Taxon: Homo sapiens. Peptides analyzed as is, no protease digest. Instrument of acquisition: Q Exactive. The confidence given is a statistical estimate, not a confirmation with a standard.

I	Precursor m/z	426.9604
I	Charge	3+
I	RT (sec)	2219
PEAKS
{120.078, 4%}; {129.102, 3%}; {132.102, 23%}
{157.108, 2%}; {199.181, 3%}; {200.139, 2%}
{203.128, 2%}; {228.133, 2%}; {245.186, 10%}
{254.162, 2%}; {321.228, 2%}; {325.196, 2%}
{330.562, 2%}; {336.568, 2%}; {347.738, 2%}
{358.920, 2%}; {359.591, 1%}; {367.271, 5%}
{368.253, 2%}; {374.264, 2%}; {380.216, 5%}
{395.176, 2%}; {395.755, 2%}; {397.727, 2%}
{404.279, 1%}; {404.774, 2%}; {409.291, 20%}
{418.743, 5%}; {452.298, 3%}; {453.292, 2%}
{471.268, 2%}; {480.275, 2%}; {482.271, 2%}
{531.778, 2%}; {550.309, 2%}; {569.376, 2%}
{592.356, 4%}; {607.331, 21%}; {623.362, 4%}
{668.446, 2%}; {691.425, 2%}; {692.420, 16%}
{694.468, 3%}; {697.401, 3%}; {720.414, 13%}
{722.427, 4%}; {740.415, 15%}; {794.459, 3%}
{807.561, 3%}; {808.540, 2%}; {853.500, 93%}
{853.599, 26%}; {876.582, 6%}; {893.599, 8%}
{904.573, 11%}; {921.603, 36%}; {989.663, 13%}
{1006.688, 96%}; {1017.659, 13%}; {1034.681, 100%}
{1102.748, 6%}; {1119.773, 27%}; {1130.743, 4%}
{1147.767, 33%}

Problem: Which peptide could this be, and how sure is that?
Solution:
1. RPAKLKNLILL	confident

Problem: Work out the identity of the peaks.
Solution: y1 132.102; y2 245.186; b2 254.162; b3 325.196; b6²⁺ 347.738; b7-H2O²⁺ 395.755; b8-H2O²⁺ 452.298; b4 453.292; b6 694.468; a8 893.599; b8-NH3 904.573; b8 921.603; a9 1006.688; b9-NH3 1017.659; b9 1034.681; a10 1119.773; b10-NH3 1130.743; b10 1147.767

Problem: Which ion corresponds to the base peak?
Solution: m/z 1034.681 is labelled b9, which refers to the first 9 residues (RPAKLKNLI), charge 1+.